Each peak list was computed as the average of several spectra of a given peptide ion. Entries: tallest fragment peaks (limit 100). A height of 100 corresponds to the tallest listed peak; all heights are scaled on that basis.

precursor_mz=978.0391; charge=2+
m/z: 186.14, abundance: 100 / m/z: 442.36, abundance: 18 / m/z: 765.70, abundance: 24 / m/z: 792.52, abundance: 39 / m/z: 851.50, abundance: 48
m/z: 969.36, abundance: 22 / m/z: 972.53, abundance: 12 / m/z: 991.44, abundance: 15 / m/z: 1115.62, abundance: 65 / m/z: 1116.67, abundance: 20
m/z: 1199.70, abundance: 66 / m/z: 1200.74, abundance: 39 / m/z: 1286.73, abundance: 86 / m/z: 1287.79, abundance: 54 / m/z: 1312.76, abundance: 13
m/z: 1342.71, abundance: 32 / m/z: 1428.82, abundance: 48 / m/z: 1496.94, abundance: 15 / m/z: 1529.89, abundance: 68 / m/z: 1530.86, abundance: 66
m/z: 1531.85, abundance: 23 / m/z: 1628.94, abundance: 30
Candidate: NVLVTAASGGVGHYAVQLAK
Probability: 0.90
Molecular formula: C87H143N25O26; Backbone bonds with an ion: 7 of 19; Stretches of unproven order: N1-L3, G9-H13, Y14-V16, Q17-K20
Ions assigned: a2 186.14 | y4-NH3 442.36 | y16 2+ 765.70 | y7 792.52 | precursor-H2O 2+ 969.36 | y12 1199.70 | y12 13C 1200.74 | y13 1286.73 | y13 13C 1287.79 | y15 1428.82 | b16 1496.94 | y16 1529.89 | y16 13C 1530.86 | y17 1628.94

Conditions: The sample comes from Zea mays. The spectra were recorded with HCD fragmentation. MS2 resolution: low (0.5 m/z tolerance).